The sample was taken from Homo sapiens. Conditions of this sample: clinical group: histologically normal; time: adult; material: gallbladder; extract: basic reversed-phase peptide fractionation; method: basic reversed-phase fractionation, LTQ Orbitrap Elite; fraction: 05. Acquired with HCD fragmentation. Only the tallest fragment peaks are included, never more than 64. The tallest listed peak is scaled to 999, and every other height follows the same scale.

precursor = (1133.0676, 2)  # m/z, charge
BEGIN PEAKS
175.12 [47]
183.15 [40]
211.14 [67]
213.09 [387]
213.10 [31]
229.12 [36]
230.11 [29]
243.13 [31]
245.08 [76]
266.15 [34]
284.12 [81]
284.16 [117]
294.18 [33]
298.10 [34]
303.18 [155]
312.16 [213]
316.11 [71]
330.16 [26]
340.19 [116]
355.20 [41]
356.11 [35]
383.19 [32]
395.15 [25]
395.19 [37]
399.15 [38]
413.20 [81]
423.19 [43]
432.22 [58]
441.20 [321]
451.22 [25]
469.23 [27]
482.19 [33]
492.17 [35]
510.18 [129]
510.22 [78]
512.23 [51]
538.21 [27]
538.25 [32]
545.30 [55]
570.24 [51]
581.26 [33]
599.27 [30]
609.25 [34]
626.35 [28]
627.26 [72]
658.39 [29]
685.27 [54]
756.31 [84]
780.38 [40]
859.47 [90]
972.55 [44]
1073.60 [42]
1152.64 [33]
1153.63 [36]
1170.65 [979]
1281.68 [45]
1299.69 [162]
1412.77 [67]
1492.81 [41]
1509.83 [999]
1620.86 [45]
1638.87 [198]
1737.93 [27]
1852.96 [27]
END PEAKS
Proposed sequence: EDAPDVEPLEPTLSNIIEQR [99%]
Modifications: none
Elemental formula: C97H157N25O37
Theoretical neutral mass: 2264.1172 Da
Cleavages seen: 17 of 19
From protein: ATPase GET3 (GET3, O43681)
Species: Homo sapiens
Peaks accounted for:
* 175.12 = y1
* 303.18 = y2
* 432.22 = y3
* 545.30 = y4
* 658.39 = y5
* 859.47 = y7
* 972.55 = y8
* 1073.60 = y9
* 1170.65 = y10
* 1299.69 = y11
* 1412.77 = y12
* 1509.83 = y13
* 1638.87 = y14
* 1737.93 = y15
* 1852.96 = y16
* 245.08 = b2
* 316.11 = b3
* 627.26 = b6
* 756.31 = b7
* 1152.64 = y10-H2O
* 1153.63 = y10-NH3
* 1281.68 = y11-H2O
* 1492.81 = y13-NH3
* 1620.86 = y14-H2O
* 298.10 = b3-H2O
* 395.15 = b4-H2O
* 510.18 = b5-H2O
* 609.25 = b6-H2O
* 599.27 = a6
* 183.15 = PL-CO internal
* 211.14 = PL internal
* 213.09 = PD internal
* 229.12 = VE internal
* 243.13 = LE internal
* 284.12 = DAP internal
* 312.16 = PDV internal
* 340.19 = EPL internal
* 383.19 = APDV internal
* 399.15 = DAPD internal
* 441.20 = PDVE internal
* 469.23 = EPLE internal
* 538.25 = PDVEP internal
* 626.35 = PTLSNI internal